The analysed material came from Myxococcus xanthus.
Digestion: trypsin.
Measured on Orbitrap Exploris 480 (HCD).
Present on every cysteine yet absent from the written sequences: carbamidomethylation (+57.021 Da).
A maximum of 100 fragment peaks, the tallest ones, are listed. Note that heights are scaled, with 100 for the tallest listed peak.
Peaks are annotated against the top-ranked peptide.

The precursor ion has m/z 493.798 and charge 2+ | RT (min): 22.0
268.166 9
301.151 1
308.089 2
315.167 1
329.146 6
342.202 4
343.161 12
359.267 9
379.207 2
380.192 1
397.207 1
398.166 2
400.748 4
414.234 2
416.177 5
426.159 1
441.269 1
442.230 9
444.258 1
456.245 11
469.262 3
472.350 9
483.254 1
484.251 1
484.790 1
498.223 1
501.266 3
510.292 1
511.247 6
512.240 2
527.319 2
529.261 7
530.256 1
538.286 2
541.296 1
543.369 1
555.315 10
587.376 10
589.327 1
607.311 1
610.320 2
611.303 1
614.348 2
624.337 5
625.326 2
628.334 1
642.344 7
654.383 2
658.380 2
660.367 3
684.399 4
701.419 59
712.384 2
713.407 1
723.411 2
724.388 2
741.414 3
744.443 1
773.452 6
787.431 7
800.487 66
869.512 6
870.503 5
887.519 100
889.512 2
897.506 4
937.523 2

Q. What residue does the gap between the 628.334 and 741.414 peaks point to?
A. A residue mass of 113.084, that of leucine or isoleucine (L/I), matches the observed gap of 113.080.

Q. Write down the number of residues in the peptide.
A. It contains 9 residues.

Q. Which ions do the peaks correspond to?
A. 359.267 y3 +IVK; 472.350 y4 +L; 587.376 y5 +D; 701.419 y6 +N; 800.487 y7 +V; 400.748 y7++; 887.519 y8 +S; 628.334 b6; 741.414 b7 +I; 684.399 y6-NH3; 869.512 y8-H2O; 268.166 b3-H2O; 498.223 b5-NH3; 610.320 b6-H2O; 611.303 b6-NH3; 724.388 b7-NH3; 484.790 p-H2O++; 301.151 internal-SVN; 329.146 internal-VND; 342.202 internal-DLI; 343.161 internal-NDL; 416.177 internal-SVND; 441.269 internal-DLIV; 442.230 internal-VNDL; 456.245 internal-NDLI

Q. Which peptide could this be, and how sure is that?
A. VSVNDLIVK
Confidence: almost certain, 99%

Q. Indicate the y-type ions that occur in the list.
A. y3, y4, y5, y6, y7 and y8.

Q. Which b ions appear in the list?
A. b6 and b7.

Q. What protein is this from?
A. Acetyltransferase component of pyruvate dehydrogenase complex (BHS09_12845, A0AAE6FYY4), residues 361 to 369; the same sequence is also encoded elsewhere (other genes: 1).

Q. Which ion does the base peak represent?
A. Ion y8 is the peak at m/z 887.519: the last 8 residues (SVNDLIVK), charge 1+.